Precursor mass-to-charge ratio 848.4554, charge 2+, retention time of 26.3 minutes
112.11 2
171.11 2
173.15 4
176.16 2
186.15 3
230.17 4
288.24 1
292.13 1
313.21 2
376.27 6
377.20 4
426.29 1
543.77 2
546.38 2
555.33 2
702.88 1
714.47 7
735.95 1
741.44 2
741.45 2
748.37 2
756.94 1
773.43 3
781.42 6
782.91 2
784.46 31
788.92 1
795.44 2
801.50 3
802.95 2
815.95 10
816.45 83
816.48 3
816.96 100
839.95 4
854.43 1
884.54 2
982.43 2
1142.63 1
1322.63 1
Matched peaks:
ion	m/z
y1 +K(+229.16)	376.27
y3 +AV	546.38
y5 +PA	714.47
y6 +S	801.50
b1 +(+229.16)-M(+15.99)	377.20
b4 +LEE	748.37
b6 +M(+15.99)S	982.43
y7-64	884.54
y9-64	1142.63
b3-64	555.33
precursor-64^2	816.45
precursor-17^2	839.95
intact tag	230.17
precursor-64^2 isotope	816.96
Hits: {"(+229.16)-M(+15.99)LEEM(+15.99)SPAAVK(+229.16)": "probable, 90%"}
Modified residues: a TMT 6/10/11-plex tag on the N-terminus, oxidation on M1, oxidation on M5 and a TMT 6/10/11-plex tag on K11
Formula: C67[13C]8H128N14[15N]2O23S2
Cleavages seen: 6 of 10
Precursor neutral mass: 1694.896 Da

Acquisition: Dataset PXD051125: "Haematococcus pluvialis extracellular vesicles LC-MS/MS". Recorded for this sample: organism: Haematococcus pluvialis; material: extracellular vesicles from culture medium; treatment: high light (350 µmol/m2/s) and sodium acetate (45 mM) stress; extract: exosome protein extraction kit, tryptic peptides; method: TMT labelling, HPLC fractionation, LC-MS/MS. Peptides were produced with trypsin as the protease.